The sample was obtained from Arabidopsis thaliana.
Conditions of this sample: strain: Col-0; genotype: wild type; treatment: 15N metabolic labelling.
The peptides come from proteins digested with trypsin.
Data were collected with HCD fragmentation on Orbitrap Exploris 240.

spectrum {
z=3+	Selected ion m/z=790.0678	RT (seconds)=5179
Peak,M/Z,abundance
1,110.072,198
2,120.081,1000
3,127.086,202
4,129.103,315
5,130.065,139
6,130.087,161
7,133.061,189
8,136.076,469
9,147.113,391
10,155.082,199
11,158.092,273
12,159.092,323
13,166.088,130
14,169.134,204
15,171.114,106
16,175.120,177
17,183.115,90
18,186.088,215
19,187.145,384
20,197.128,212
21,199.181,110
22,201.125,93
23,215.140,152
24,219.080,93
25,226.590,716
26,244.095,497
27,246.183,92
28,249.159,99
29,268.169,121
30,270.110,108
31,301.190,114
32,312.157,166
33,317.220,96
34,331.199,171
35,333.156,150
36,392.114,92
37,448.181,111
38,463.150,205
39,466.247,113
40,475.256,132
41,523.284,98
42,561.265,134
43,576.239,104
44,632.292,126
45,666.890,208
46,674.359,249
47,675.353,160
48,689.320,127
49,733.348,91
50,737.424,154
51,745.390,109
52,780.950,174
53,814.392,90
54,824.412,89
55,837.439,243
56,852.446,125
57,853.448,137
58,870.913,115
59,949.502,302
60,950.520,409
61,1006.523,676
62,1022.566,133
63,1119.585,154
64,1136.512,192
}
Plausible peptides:
#1 NAFDLLAM(ox)EDLIGPDTLNYVK (secure)
Formula: C106H166N24O35S; Theoretical neutral mass: 2367.1668 Da; Explained intensity: 57%; Cleavages seen: 15 of 20; Precursor neutral mass: 2367.182 Da; Order taken from the database: N1-A2, M8-D10, T16-L17, N18-Y19
Identified fragments: 120.081 immonium F | 127.086 internal GP-CO | 129.103 y1-H2O | 130.087 y1-NH3 | 136.076 immonium Y | 147.113 y1 | 155.082 internal GP | 158.092 a2 | 171.114 internal IG | 186.088 b2 | 187.145 internal TL-CO | 197.128 internal TL-H2O | 215.140 internal TL | 219.080 internal AM(ox) | 246.183 y2 | 270.110 internal GPD | 333.156 b3 | 392.114 internal M(ox)ED | 448.181 b4 | 463.150 internal AM(ox)ED | 466.247 y8-H2O 2+ | 475.256 y8 2+ | 523.284 y4 | 561.265 b5 | 674.359 b6 | 737.424 y6 | 745.390 b7 | 852.446 y7 | 853.448 y7 13C | 949.502 y8 | 1006.523 y9 | 1119.585 y10 | 1136.512 b10